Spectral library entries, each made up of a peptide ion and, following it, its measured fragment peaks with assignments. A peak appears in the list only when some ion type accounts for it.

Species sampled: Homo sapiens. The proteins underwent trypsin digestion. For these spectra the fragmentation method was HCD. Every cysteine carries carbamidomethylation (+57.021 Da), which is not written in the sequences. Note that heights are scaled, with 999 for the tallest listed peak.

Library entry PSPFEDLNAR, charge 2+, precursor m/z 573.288
120.082 38 immonium F
157.099 235 a(2)
167.083 41 b(2)-H2O
175.121 38 y(1)
185.094 253 b(2)
217.136 206 int PF-CO
245.131 122 int PF
246.160 17 y(2)
264.138 16 b(3)-H2O
277.122 16 int FE
360.203 46 y(3)
374.175 46 int PFE
392.150 12 int FED
432.717 21 y(7)^2
472.242 14 y(8)-H2O^2
472.741 15 y(8)-H2O^2 iso1
473.288 148 y(4)
481.245 999 y(8)^2
489.203 45 int PFED
524.761 108 y(9)^2
588.316 176 y(5)
699.346 21 y(6)-H2O
717.358 429 y(6)
864.428 346 y(7)
961.482 559 y(8)
1048.515 130 y(9)
Confidence: high, 99%